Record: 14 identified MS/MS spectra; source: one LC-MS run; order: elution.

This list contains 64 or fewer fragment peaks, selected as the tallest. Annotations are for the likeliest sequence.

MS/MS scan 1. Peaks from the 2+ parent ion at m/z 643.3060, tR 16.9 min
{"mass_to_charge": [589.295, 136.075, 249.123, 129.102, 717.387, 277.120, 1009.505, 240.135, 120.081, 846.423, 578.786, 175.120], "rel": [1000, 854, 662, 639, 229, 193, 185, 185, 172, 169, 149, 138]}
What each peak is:
175.120  y1
589.295  y5
717.387  y6
846.423  y7
1009.505  y8
578.786  y9 2+
277.120  b2
249.123  a2
120.081  imm F
136.075  imm Y
Best match: EFYEKPTSER (99%)

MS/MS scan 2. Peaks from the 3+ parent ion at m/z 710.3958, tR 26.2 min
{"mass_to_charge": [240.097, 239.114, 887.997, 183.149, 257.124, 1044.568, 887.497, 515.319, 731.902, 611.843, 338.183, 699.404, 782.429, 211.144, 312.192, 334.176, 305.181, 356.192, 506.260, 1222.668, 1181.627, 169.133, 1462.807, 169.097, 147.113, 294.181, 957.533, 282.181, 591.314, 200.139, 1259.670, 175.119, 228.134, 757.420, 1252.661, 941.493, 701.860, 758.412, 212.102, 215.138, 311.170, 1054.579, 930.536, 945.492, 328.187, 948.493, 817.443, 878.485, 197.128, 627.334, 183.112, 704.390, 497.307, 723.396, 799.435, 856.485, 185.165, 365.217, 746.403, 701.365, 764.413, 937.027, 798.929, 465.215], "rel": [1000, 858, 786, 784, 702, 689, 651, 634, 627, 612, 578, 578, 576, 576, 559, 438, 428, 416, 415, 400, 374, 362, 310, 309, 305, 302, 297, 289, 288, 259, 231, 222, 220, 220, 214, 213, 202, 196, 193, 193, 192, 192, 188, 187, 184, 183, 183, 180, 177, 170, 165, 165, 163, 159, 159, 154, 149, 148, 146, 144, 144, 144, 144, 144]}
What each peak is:
147.113  y1
305.181  y3
515.319  y5
757.420  y7
1462.807  y14
731.902  y14 2+
782.429  y15 2+
887.497  y17 2+
937.027  y18 2+
257.124  b2
356.192  b3
1259.670  b12
200.139  y2-H2O
497.307  y5-H2O
723.396  y14-NH3 2+
878.485  y17-H2O 2+
239.114  b2-H2O
240.097  b2-NH3
338.183  b3-H2O
798.929  b15-H2O 2+
704.390  prec-H2O 3+
169.133  internal-VP-CO
183.149  internal-PI-CO
197.128  internal-VP
211.144  internal-PI
215.138  internal-IT
228.134  internal-QV
294.181  internal-PIT-H2O
312.192  internal-PIT
799.435  b15-H2O 2+ iso1
887.997  y17 2+ iso1
Best match: QQVPITPVAHSTINQPLSAK (90%)

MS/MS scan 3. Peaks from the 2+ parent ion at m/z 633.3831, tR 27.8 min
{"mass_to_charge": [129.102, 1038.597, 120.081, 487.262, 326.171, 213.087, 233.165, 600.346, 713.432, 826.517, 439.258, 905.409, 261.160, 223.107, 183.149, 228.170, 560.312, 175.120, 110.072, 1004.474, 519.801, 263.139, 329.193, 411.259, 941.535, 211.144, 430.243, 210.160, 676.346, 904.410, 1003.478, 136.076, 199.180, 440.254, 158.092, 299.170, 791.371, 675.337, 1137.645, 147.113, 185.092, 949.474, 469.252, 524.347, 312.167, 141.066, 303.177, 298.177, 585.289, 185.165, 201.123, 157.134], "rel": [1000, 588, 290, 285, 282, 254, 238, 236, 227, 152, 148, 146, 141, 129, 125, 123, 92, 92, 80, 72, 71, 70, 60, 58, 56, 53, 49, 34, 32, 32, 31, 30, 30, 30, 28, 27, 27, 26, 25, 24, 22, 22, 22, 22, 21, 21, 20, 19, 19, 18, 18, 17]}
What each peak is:
175.120  y1
329.193  y3
430.243  y4
487.262  y5
600.346  y6
713.432  y7
826.517  y8
941.535  y9
1038.597  y10
519.801  y10 2+
228.170  b2
440.254  b4
158.092  y1-NH3
312.167  y3-NH3
469.252  y5-H2O
210.160  b2-H2O
211.144  b2-NH3
326.171  internal-PDI
439.258  internal-PDIL
Best match: KVPDILIGTPGR (99%)
Apparently also in the isolation window: FLVNDDGSLGAR (2+, m/z 632.32): b2 261.160, y3 303.177, y6 560.312, y9 904.410, y10 1003.478

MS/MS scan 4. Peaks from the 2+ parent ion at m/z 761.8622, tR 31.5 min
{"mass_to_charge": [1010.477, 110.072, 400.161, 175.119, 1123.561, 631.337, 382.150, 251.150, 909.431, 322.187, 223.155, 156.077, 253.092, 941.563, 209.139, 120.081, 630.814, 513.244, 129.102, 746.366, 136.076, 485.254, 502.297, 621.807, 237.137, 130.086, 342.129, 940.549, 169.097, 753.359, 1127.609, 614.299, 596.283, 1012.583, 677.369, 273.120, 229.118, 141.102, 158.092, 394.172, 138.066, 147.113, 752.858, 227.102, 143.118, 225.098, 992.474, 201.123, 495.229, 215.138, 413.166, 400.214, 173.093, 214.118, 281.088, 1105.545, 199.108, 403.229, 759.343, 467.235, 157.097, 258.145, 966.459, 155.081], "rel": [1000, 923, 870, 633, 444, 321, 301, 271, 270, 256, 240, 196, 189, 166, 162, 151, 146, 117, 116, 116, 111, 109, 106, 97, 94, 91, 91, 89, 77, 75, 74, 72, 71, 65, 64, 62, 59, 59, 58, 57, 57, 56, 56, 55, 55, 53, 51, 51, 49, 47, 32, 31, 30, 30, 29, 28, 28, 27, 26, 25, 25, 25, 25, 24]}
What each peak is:
175.119  y1
403.229  y3
502.297  y4
631.337  y5
746.366  y6
909.431  y7
1010.477  y8
1123.561  y9
630.814  y10 2+
400.161  b3
513.244  b4
158.092  y1-NH3
273.120  y2-NH3
992.474  y8-H2O
1105.545  y9-H2O
621.807  y10-H2O 2+
382.150  b3-H2O
495.229  b4-H2O
596.283  b5-H2O
759.343  b6-H2O
752.858  prec-H2O 2+
201.123  internal-EV-CO
215.138  internal-LT
223.155  internal-HL-CO
225.098  internal-DH-CO
229.118  internal-EV
251.150  internal-HL
253.092  internal-DH
110.072  imm H
120.081  imm F
136.076  imm Y
753.359  prec-H2O 2+ iso1
Best match: FDHLTYDEVLDR (99%)

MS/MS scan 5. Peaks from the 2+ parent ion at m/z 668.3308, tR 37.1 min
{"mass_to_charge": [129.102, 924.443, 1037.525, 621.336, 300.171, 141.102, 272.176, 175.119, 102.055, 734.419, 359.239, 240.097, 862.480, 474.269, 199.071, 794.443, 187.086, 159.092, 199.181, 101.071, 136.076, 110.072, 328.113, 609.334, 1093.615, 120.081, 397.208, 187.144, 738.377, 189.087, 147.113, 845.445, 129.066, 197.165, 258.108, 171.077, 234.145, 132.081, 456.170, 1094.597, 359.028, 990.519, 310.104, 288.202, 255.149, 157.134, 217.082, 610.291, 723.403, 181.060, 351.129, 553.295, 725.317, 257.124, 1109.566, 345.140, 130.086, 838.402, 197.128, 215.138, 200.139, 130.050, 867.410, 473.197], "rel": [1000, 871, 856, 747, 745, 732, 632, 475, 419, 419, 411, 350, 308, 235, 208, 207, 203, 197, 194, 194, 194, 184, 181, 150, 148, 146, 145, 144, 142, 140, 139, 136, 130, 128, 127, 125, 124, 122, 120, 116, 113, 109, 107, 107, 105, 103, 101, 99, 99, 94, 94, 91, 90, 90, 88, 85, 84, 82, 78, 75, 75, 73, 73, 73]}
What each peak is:
175.119  y1
288.202  y2
359.239  y3
474.269  y4
621.336  y5
734.419  y6
862.480  y7
217.082  b2
845.445  y7-NH3
199.071  b2-H2O
328.113  b3-H2O
456.170  b4-H2O
102.055  a1
189.087  a2
345.140  internal-SEQ
473.197  internal-SEQQ
101.071  imm Q
120.081  imm F
Best match: ESEQQIFDALR (99%)
Apparently also in the isolation window: KIWLAGLGVYSK (2+, m/z 667.90): y1 147.113, y2 234.145, y3 397.208, y5 553.295, y7 723.403, y8 794.443

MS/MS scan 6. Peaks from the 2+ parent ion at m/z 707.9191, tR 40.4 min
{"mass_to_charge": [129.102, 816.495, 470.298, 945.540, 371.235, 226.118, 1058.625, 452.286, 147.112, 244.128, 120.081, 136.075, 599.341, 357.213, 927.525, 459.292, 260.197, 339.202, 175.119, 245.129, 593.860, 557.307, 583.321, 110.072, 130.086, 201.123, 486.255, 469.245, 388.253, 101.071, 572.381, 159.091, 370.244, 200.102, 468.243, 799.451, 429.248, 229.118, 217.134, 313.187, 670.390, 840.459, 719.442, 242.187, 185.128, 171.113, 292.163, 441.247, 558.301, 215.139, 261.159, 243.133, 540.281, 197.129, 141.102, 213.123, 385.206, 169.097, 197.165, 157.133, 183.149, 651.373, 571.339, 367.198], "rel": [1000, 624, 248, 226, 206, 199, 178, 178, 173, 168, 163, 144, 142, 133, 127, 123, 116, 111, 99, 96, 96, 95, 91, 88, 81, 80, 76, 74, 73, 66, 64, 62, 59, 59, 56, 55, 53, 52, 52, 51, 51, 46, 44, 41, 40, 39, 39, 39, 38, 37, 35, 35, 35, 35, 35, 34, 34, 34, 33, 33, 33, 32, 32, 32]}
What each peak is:
147.112  y1
260.197  y2
388.253  y3
459.292  y4
572.381  y5
719.442  y6
816.495  y7
945.540  y8
1058.625  y9
593.860  y10 2+
651.373  y11 2+
229.118  b2
357.213  b3
470.298  b4
599.341  b5
129.102  y1-H2O
130.086  y1-NH3
242.187  y2-H2O
370.244  y3-H2O
927.525  y8-H2O
339.202  b3-H2O
452.286  b4-H2O
201.123  a2
157.133  internal-LA-CO
185.128  internal-LA
200.102  internal-AQ
215.139  internal-LE-CO
217.134  internal-PF-CO
243.133  internal-LE
244.128  internal-DK
245.129  internal-PF
261.159  internal-FL
313.187  internal-LAQ
429.248  internal-PFLA
486.255  internal-DKLE
557.307  internal-PFLAQ
670.390  internal-PFLAQL
101.071  imm Q
120.081  imm F
Best match: LDKLEPFLAQLK (99%)

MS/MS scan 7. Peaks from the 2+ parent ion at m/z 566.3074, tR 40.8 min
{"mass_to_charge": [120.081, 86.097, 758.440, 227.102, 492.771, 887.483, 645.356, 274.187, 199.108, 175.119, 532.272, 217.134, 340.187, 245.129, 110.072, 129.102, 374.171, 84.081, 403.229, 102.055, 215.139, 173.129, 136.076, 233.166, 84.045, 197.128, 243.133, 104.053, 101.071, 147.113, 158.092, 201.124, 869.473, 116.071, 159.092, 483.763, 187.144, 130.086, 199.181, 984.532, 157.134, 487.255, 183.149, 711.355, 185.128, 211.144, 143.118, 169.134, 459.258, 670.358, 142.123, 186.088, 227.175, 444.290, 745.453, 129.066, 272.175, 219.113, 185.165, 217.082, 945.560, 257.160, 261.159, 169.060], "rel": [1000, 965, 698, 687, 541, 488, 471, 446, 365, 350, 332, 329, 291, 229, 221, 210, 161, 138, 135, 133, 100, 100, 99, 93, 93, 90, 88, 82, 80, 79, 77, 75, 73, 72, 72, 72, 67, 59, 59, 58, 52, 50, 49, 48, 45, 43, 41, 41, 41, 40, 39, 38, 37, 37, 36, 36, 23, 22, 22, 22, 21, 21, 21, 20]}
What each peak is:
175.119  y1
274.187  y2
403.229  y3
532.272  y4
645.356  y5
758.440  y6
887.483  y7
984.532  y8
492.771  y8 2+
245.129  b2
374.171  b3
487.255  b4
158.092  y1-NH3
257.160  y2-NH3
869.473  y7-H2O
483.763  y8-H2O 2+
217.134  a2
459.258  a4
199.108  internal-PE-CO
199.181  internal-LL-CO
215.139  internal-EL-CO
227.102  internal-PE
227.175  internal-LL
243.133  internal-EL
340.187  internal-PEL
711.355  internal-PELLEE
84.045  imm E-H2O
86.097  imm L/I
102.055  imm E
120.081  imm F
Best match: FPELLEEVR (99%)

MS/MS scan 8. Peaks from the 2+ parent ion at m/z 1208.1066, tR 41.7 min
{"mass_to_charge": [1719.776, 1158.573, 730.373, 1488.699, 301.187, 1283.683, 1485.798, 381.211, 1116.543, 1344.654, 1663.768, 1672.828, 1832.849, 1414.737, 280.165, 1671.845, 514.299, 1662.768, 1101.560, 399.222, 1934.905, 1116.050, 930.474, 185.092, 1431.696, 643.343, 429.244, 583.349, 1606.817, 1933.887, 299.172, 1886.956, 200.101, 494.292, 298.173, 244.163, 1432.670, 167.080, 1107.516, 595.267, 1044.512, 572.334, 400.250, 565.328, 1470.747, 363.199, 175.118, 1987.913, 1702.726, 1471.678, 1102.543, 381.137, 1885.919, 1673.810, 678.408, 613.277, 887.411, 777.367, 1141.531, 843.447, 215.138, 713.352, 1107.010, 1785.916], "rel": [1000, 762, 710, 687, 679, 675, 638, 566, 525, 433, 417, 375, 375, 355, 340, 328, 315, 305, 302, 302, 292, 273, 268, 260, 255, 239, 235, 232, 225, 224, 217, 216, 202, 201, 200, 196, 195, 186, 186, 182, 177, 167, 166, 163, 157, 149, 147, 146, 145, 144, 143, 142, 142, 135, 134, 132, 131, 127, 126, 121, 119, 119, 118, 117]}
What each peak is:
429.244  y4
1283.683  y11
1414.737  y12
1671.845  y14
930.474  b8
613.277  b6-H2O
Best match: EGTEITLWAMPVQRPYNPNAK (90%)

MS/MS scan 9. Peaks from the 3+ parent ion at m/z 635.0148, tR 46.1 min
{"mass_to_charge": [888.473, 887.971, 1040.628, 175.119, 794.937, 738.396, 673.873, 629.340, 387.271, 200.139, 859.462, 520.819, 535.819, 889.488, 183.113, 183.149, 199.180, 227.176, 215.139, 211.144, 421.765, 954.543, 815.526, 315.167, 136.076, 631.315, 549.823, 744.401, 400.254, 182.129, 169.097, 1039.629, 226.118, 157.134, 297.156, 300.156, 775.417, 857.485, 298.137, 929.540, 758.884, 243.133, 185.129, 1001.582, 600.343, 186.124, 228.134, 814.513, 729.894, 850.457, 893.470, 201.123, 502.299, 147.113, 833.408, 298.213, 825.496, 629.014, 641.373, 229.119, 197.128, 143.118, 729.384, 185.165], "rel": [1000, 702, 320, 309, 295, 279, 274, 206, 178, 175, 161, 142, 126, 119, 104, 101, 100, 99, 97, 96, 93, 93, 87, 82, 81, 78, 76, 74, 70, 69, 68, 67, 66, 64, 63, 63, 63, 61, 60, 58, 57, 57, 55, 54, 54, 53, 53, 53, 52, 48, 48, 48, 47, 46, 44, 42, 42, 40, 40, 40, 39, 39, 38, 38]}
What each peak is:
175.119  y1
387.271  y3
502.299  y4
421.765  y7 2+
535.819  y9 2+
600.343  y10 2+
673.873  y11 2+
738.396  y12 2+
794.937  y13 2+
859.462  y14 2+
887.971  y15 2+
186.124  b2
315.167  b3
833.408  b7
758.884  b13 2+
641.373  y5-NH3
825.496  y7-NH3
954.543  y8-NH3
850.457  y14-H2O 2+
169.097  b2-NH3
297.156  b3-H2O
298.137  b3-NH3
629.014  prec-H2O 3+
629.340  prec-NH3 3+
157.134  internal-AI-CO
185.129  internal-AI
201.123  internal-EV-CO
215.139  internal-EI-CO
229.119  internal-EV
243.133  internal-EI
300.156  internal-GEI
888.473  y15 2+ iso1
Best match: KGEIEFEVEAIRDIVR (99%)

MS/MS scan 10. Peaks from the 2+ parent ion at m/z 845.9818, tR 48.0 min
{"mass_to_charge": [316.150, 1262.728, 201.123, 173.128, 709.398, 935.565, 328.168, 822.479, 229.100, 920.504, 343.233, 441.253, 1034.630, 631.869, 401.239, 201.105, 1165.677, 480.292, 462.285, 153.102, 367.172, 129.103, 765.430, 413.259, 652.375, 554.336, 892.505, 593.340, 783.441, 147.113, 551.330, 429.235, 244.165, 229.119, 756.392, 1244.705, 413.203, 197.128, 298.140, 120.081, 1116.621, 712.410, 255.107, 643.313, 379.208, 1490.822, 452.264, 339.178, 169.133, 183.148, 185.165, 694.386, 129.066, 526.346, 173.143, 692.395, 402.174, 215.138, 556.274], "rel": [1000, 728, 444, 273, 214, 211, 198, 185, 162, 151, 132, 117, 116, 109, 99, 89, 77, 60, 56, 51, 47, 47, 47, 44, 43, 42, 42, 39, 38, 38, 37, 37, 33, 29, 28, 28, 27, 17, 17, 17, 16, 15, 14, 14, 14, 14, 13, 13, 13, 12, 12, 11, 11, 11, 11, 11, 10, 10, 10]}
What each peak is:
147.113  y1
343.233  y3
480.292  y4
551.330  y5
652.375  y6
709.398  y7
822.479  y8
935.565  y9
1034.630  y10
1165.677  y11
1262.728  y12
631.869  y12 2+
1490.822  y14
201.123  b2
316.150  b3
429.235  b4
756.392  b7
129.103  y1-H2O
462.285  y4-H2O
1244.705  y12-H2O
298.140  b3-H2O
173.128  a2
401.239  a4
169.133  internal-PV-CO
197.128  internal-PV
201.105  internal-PM-CO
229.100  internal-PM
229.119  internal-LD
328.168  internal-PMV
367.172  internal-GTAH
441.253  internal-IPMV
554.336  internal-PMVIL
Best match: SLDIPMVILGTAHPVK (99%)

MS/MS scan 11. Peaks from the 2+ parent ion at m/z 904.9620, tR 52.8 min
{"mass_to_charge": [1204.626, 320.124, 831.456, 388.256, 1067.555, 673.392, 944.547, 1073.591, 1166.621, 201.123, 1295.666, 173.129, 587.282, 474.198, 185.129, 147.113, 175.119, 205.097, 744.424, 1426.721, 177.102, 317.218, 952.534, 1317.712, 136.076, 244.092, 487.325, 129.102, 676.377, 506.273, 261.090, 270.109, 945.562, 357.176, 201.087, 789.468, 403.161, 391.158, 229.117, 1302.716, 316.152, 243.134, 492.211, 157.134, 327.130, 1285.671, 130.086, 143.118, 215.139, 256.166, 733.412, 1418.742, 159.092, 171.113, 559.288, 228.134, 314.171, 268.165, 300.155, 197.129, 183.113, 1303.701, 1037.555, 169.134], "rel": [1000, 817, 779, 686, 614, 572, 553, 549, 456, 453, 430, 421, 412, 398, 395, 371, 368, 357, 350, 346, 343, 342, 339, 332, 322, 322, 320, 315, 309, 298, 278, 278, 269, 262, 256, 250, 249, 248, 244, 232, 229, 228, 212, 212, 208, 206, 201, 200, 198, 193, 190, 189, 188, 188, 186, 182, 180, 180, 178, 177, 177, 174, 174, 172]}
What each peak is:
147.113  y1
317.218  y3
388.256  y4
487.325  y5
673.392  y7
744.424  y8
831.456  y9
944.547  y10
1073.591  y11
1204.626  y12
1317.712  y13
1418.742  y14
205.097  b2
320.124  b3
391.158  b4
492.211  b5
129.102  y1-H2O
130.086  y1-NH3
474.198  b5-H2O
587.282  b6-H2O
177.102  a2
143.118  internal-VA-CO
171.113  internal-VA
173.129  internal-LS-CO
183.113  internal-LS-H2O
197.129  internal-TI-H2O
201.123  internal-LS
215.139  internal-TI
228.134  internal-VAG
229.117  internal-EV
243.134  internal-EL
261.090  internal-ME
300.155  internal-EVA
357.176  internal-AGEV
Best match: GFDATIMELSAGEVAGIK (99%)

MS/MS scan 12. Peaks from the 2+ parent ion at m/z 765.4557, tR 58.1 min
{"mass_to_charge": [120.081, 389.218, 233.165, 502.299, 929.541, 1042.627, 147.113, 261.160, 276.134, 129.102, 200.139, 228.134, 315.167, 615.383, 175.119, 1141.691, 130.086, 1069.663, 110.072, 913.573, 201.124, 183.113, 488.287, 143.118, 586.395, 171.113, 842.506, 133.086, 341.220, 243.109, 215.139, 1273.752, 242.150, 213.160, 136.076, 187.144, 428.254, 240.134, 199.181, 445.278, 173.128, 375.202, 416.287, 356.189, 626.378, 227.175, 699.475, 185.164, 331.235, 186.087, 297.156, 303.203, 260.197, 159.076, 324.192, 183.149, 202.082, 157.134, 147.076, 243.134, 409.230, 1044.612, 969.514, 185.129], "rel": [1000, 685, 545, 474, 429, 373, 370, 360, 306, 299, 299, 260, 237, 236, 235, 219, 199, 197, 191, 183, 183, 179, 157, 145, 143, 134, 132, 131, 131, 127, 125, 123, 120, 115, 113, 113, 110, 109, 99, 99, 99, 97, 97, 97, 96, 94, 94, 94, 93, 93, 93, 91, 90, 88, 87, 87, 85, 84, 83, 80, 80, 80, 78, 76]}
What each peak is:
147.113  y1
260.197  y2
331.235  y3
445.278  y4
502.299  y5
615.383  y6
842.506  y8
929.541  y9
1042.627  y10
1141.691  y11
261.160  b2
389.218  b3
488.287  b4
129.102  y1-H2O
130.086  y1-NH3
428.254  y4-NH3
626.378  y12-H2O 2+
233.165  a2
143.118  internal-IG-CO
157.134  internal-AI-CO
171.113  internal-IG
173.128  internal-LS-CO
183.113  internal-LS-H2O
185.129  internal-AI
185.164  internal-VL-CO
186.087  internal-NA
199.181  internal-LI-CO
200.139  internal-QV-CO
201.124  internal-LS
202.082  internal-SN
213.160  internal-VL
227.175  internal-LI
228.134  internal-QV
243.109  internal-GNA
276.134  internal-FQ
297.156  internal-LSN-H2O
315.167  internal-LSN
341.220  internal-QVL
375.202  internal-FQV
120.081  imm F
Best match: LFQVLSNLIGNAIK (99%)

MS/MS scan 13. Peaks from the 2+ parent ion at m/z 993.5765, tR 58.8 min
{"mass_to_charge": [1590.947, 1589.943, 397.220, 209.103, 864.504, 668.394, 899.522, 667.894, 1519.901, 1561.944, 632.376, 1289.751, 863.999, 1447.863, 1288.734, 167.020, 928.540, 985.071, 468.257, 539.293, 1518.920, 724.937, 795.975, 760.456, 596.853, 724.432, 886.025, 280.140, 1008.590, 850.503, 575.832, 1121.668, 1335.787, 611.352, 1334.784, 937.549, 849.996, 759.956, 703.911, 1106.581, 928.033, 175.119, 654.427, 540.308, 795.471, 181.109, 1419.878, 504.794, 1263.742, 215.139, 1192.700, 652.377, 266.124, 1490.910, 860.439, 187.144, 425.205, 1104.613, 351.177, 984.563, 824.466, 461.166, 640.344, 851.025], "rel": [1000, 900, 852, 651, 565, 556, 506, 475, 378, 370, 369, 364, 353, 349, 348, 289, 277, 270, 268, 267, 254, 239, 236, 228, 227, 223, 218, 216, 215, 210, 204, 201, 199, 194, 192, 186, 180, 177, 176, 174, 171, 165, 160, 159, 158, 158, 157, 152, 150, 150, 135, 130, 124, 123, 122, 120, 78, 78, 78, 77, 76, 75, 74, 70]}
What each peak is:
397.220  y4
468.257  y5
539.293  y6
652.377  y7
640.344  b5
824.466  b7
937.549  b8
1008.590  b9
1121.668  b10
1192.700  b11
596.853  b11 2+
1263.742  b12
632.376  b12 2+
1334.784  b13
667.894  b13 2+
1447.863  b14
724.432  b14 2+
759.956  b15 2+
1589.943  b16
795.471  b16 2+
863.999  b17 2+
899.522  b18 2+
928.033  b19 2+
1419.878  a14
1561.944  a16
985.071  prec-NH3 2+
181.109  internal-AH-CO
209.103  internal-AH
266.124  internal-HAG
280.140  internal-AAH
351.177  internal-AAHA
668.394  b13 2+ iso1
724.937  b14 2+ iso1
760.456  b15 2+ iso1
795.975  b16 2+ iso1
864.504  b17 2+ iso1
928.540  b19 2+ iso1
1335.787  b13 iso1
1590.947  b16 iso1
Best match: RKPEELALAIAAAIAAHAGL (99%)

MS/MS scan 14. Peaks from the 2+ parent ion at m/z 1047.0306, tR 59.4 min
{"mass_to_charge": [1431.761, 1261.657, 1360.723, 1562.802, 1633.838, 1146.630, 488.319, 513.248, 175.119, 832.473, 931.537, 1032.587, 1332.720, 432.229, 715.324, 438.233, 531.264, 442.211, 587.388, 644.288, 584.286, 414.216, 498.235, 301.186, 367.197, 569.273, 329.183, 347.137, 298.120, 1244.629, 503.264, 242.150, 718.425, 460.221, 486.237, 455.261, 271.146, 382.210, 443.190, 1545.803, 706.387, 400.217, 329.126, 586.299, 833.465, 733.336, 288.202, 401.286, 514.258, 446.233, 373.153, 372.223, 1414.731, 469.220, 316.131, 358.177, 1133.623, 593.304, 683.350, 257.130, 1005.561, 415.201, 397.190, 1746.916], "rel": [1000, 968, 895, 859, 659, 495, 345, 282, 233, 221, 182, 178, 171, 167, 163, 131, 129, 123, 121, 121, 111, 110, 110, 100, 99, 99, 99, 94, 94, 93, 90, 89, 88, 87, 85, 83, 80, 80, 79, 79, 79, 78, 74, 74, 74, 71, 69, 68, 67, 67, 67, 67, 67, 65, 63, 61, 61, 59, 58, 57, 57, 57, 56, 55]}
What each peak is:
175.119  y1
288.202  y2
401.286  y3
488.319  y4
587.388  y5
718.425  y6
832.473  y7
931.537  y8
1032.587  y9
1146.630  y10
1261.657  y11
1360.723  y12
1431.761  y13
1562.802  y14
1633.838  y15
1746.916  y16
347.137  b4
460.221  b5
531.264  b6
733.336  b8
1244.629  y11-NH3
1414.731  y13-NH3
329.126  b4-H2O
442.211  b5-H2O
513.248  b6-H2O
644.288  b7-H2O
715.324  b8-H2O
432.229  a5
503.264  a6
242.150  internal-GLA
329.183  internal-GTGL
Best match: MGTGLAMAVDNTVNMVSLLR (99%)

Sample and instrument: Digestion: trypsin. The spectra were recorded on Q Exactive.